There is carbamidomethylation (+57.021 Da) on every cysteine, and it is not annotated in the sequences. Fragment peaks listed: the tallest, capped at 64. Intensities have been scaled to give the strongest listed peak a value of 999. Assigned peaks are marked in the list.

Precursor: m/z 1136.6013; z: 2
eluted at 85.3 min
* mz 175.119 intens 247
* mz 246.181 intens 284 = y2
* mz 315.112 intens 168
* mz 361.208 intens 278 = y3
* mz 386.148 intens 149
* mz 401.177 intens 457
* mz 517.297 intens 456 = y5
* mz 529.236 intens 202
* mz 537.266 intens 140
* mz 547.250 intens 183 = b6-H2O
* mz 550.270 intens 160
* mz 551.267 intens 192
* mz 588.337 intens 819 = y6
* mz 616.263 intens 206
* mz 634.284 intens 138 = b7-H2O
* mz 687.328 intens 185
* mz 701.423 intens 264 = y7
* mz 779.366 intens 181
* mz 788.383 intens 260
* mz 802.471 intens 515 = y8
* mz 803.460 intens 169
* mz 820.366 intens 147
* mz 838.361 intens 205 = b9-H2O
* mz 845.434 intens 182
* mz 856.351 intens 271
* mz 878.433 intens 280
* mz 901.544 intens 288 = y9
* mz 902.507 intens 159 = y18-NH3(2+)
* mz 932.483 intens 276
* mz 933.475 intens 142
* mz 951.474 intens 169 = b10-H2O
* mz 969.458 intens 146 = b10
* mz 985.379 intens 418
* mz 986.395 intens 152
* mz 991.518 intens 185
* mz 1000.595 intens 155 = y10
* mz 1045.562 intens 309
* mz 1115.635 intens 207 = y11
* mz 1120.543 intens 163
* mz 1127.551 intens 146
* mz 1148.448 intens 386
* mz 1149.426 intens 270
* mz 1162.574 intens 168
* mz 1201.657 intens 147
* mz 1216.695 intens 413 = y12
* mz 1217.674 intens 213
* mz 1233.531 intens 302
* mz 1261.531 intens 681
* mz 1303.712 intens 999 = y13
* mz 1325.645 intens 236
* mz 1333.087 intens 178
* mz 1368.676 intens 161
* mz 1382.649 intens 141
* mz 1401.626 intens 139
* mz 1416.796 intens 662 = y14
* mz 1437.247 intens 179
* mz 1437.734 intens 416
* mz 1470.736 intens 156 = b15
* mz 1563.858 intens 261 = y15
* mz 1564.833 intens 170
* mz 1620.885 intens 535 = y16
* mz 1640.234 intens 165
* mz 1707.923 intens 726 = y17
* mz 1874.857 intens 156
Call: YGSGSLSGFLSTDVVTIAGVDVK
Estimated probability: 0.90
Mods: none
Theoretical neutral mass: 2271.1634 Da
Bonds covered: 15 of 22
Source protein: Peptidase A1 domain-containing protein (100114169, A0A7M7G1X4)
Position in protein: 128-150
Protein's organism: Nasonia vitripennis

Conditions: Taxon: Nasonia vitripennis. Protease for the digest: trypsin. What were the spectra measured on? Q Exactive HF.